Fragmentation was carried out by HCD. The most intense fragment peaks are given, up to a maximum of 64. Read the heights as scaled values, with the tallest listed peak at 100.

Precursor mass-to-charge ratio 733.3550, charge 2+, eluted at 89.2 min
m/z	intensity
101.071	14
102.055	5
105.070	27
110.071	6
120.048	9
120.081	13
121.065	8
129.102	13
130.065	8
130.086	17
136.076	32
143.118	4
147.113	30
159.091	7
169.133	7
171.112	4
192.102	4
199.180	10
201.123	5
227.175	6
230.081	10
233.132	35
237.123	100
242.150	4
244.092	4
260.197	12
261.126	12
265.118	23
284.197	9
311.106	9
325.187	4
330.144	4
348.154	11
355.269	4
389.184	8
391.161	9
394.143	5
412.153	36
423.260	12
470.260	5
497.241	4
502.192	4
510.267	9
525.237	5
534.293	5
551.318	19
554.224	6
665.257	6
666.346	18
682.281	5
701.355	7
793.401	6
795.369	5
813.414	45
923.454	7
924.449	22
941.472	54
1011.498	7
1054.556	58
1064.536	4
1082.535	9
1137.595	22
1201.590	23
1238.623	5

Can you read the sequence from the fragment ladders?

The neutral mass calculated from the precursor m/z 733.3550 and charge 2+ is 1464.695 Da.

y ions read from the C-terminal end; the starting point is water plus a proton (19.018):
y1 147.113: +128.095 = K
y2 260.197: +113.084 = L/I
y3 423.260: +163.063 = Y
y4 551.318: +128.058 = Q
y5 666.346: +115.028 = D
y6 813.414: +147.068 = F
y7 941.472: +128.058 = Q
y8 1054.556: +113.084 = L/I
y9 1201.590: +147.034 = M(+15.99)
Gap between the last y ion and the whole peptide (MH+): 264.11 = a mass that would fit T + Y

b series, reading in from the N-terminus, initial value a proton (1.007):
b2 265.118: +264.111 = a mass that would fit T + Y
b3 412.153: +147.035 = M(+15.99)
b4 525.237: +113.084 = L/I

The steps fix [gap 264.111]M[+15.9949]LQFDQYLK, where a mass stands for residues that they leave open. L stands for leucine or isoleucine, which have the same mass.

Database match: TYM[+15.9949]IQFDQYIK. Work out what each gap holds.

264.111: TY, 264.111 by calculation
Calculated mass 1464.696 Da; observed 1464.695 Da.

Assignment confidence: 0.99
Marked peaks:
237.12,a2
1054.56,y8
941.47,y7
813.41,y6
412.15,b3
233.13,internal M[+15.9949]I-CO
136.08,immonium Y
147.11,y1
1201.59,y9
265.12,b2
924.45,y7-NH3
1137.60,y9-CH4SO
551.32,y4
666.35,y5
130.09,y1-NH3
101.07,immonium Q
129.10,y1-H2O
120.08,immonium F
261.13,internal M[+15.9949]I
423.26,y3
260.20,y2
348.15,b3-CH4SO
311.11,internal YM[+15.9949]
391.16,internal QFD
389.18,internal M[+15.9949]IQ
701.36,precursor-CH4SO++
923.45,y7-H2O
554.22,internal FDQY
534.29,y4-NH3
525.24,b4
394.14,b3-H2O
242.15,internal IQ
244.09,internal DQ
497.24,a4